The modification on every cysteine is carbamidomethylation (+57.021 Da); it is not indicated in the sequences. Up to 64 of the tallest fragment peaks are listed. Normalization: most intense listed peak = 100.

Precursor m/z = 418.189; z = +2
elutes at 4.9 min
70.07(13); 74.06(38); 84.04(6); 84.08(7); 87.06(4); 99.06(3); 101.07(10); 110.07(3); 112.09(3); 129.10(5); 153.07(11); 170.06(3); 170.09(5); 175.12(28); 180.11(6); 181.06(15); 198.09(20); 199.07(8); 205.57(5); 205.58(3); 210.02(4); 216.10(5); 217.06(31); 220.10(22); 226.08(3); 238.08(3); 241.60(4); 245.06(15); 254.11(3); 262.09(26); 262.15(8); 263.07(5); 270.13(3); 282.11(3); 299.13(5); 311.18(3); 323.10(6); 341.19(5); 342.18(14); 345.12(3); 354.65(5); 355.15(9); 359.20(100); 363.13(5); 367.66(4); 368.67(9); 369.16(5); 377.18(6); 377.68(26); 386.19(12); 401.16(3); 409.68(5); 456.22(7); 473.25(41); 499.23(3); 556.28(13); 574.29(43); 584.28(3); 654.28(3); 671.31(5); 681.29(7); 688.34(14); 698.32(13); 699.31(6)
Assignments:
175.12  y1 +R
262.15  y2 +S
359.20  y3 +P
473.25  y4 +N
574.29  y5 +T
688.34  y6 +N
262.09  b2 +M[+15.9949]N
363.13  b3 +T
341.19  y3-H2O
342.18  y3-NH3
456.22  y4-NH3
556.28  y5-H2O
671.31  y6-NH3
198.09  b2-CH4SO
245.06  b2-NH3
299.13  b3-CH4SO
345.12  b3-H2O
386.19  p-CH4SO++
409.68  p-NH3++
216.10  internal NT
70.07  immonium P
74.06  immonium T
87.06  immonium N
112.09  immonium R-NH3
Match: M[+15.9949]NTNPSR (confidence 99%)
Modified residues: oxidation on M1
Matched intensity: 61%
Bonds covered: 6 of 6
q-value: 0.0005
Observed mass: 834.363 Da
Residues the ladder does not order: none

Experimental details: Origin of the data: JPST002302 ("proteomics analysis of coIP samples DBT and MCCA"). Sample source (organism): Mus musculus. Recorded for this sample: treatment: IgG control pull-down. Protein cleavage by trypsin. Instrument used: Q Exactive. Fragmentation used: HCD.